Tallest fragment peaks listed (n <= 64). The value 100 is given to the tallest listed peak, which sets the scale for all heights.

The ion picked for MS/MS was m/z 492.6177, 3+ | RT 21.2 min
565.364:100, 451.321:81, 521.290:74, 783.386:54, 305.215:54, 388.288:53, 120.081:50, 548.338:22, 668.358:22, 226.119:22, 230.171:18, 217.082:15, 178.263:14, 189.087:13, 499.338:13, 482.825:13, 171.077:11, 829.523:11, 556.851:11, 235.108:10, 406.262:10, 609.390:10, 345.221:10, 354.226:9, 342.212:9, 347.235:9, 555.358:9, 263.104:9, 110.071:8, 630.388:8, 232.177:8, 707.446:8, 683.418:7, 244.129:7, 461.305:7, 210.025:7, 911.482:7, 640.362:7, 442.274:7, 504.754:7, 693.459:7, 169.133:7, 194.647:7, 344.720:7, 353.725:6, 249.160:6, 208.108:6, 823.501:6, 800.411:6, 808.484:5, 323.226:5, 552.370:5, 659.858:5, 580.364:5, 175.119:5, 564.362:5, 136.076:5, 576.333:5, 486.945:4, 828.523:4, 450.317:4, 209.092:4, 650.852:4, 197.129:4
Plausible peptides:
- TDFDK(tmtpro)NK(tmtpro): 99%
Molecular formula: C53[13C]14H108N12[15N]4O20
Monoisotopic mass: 1474.8277 Da
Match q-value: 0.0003
Protein: Isocitrate dehydrogenase [NADP], mitochondrial (Idh2, P54071)
Protein's organism: Mus musculus
Neutral mass: 1474.831 Da
Order not shown by the fragments: T1-D2
Marked peaks: 451.321: y1 | 565.364: y2 | 499.338: y3^2+ | 556.851: y4^2+ | 630.388: y5^2+ | 217.082: b2 | 911.482: b5 | 548.338: y2-NH3 | 504.754: b6-NH3^2+ | 189.087: a2 | 486.945: precursor-NH3^3+ | 120.081: imm. F | 305.215: tag ion

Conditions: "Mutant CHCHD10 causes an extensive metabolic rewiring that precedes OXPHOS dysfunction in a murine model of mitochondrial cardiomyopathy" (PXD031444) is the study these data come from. Sample organism: Mus musculus. Proteins were proteolysed with trypsin. Note that the data were acquired on Orbitrap Fusion Lumos with HCD fragmentation.